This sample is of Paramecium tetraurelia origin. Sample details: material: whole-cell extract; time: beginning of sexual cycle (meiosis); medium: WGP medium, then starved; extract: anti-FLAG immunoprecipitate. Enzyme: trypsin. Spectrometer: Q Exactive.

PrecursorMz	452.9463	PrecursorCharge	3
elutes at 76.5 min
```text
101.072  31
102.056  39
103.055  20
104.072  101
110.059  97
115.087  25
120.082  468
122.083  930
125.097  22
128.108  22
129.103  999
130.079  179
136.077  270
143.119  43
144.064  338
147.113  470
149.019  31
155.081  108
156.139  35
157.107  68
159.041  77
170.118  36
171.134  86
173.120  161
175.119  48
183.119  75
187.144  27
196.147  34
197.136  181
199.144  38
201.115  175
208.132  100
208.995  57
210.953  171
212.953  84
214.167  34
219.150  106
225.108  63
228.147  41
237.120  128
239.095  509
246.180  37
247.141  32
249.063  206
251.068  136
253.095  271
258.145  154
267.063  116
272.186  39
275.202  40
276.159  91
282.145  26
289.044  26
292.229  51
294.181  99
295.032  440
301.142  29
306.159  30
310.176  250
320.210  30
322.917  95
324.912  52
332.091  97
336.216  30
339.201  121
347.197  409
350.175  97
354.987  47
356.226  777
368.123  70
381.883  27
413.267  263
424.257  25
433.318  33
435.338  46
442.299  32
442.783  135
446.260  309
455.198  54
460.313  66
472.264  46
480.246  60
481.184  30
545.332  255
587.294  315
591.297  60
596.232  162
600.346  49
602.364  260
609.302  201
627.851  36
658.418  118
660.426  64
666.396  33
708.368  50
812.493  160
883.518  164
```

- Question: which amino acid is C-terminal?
  Residue: lysine (K).

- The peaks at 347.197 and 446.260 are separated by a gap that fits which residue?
  The gap is 99.063, which matches valine (V), residue mass 99.068.

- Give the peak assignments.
  E immonium	102.056
F immonium	120.082
y1-H2O	129.103
y1	147.113
a2	219.150
b2	247.141
y2-H2O	258.145
y2	276.159
internal AGPL	339.201
y3	347.197
y4	446.260
y5	545.332
b6	602.364
y6	658.418
b8	812.493
y9	883.518

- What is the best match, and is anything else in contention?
  VFKVAGPLVVAEK
Assignment confidence: 0.99

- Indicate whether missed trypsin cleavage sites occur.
  1 altogether: after K3.

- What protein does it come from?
  H(+)-transporting two-sector ATPase (vhaA3, Q4UJ84), residues 22 to 34 (other genes whose proteins hold it: 2).